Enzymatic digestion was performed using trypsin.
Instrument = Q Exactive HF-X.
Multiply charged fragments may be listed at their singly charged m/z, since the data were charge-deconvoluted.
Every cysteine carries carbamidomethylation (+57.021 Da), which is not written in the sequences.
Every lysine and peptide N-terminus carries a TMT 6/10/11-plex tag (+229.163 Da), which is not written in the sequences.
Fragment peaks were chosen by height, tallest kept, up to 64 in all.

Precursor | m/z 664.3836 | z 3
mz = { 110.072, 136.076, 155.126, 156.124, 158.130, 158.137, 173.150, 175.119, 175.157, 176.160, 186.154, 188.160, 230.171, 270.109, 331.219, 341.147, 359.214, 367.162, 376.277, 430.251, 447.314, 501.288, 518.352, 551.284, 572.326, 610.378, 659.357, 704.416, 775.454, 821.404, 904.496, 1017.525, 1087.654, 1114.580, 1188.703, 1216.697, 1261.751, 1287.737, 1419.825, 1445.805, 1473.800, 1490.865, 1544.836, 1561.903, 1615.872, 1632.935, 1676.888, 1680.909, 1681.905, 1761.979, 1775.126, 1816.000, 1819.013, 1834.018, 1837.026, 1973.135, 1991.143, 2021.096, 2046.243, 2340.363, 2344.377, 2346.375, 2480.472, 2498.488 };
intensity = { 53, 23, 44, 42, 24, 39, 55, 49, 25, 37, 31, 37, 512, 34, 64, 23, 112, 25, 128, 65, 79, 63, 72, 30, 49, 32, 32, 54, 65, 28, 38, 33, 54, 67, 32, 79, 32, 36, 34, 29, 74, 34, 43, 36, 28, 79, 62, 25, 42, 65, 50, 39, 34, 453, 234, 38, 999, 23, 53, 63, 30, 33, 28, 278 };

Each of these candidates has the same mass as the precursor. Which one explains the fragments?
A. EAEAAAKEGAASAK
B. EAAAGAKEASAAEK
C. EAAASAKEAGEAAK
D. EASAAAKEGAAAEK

EAAASAKEAGEAAK, candidate C.

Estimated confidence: 99%
Fragment matches:
- 1991.143: prec
- 230.171: whole tag
- 376.277: y(1)
- 359.214: b(1)
- 447.314: y(2)
- 1216.697: b(8)
- 1632.935: y(13)
- 1473.800: b(11)
- 518.352: y(3)
- 775.454: y(6)
- 430.251: b(2)
- 331.219: a(1)
- 501.288: b(3)
- 704.416: y(5)
- 1087.654: b(7)
- 572.326: b(4)
- 1544.836: b(12)
- 904.496: y(7)
- 1287.737: b(9)
- 1561.903: y(12)
- 1419.825: y(10)
- 1490.865: y(11)
- 1261.751: y(8)
- 1188.703: a(8)
- 659.357: b(5)
- 1445.805: a(11)
- 1615.872: b(13)